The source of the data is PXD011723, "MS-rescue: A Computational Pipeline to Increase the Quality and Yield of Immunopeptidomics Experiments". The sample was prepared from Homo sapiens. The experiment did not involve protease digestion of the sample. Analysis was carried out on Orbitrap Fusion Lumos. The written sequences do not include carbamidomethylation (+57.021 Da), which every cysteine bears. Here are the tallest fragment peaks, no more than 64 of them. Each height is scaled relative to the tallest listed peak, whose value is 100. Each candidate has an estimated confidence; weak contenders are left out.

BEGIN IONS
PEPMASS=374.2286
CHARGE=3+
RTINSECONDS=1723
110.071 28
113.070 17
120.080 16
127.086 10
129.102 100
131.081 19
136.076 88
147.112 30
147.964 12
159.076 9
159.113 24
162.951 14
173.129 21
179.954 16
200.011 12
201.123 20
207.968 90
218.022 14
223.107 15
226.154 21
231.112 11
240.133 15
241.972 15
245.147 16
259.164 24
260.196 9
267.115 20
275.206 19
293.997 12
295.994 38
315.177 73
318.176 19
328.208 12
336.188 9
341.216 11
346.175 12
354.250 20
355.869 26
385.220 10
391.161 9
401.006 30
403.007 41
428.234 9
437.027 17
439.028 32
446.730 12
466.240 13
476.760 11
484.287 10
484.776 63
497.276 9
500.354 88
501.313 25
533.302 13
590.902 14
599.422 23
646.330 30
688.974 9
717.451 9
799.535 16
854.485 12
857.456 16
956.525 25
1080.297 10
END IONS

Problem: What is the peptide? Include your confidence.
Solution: GTYSLVPKKK
ID confidence: confident

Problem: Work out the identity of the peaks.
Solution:
* 129.102 = y1-H2O
* 131.081 = a2
* 136.076 = imm(Y)
* 147.112 = y1
* 159.076 = b2
* 275.206 = y2
* 354.250 = int PKK
* 391.161 = b4-H2O
* 500.354 = y4
* 599.422 = y5
* 799.535 = y7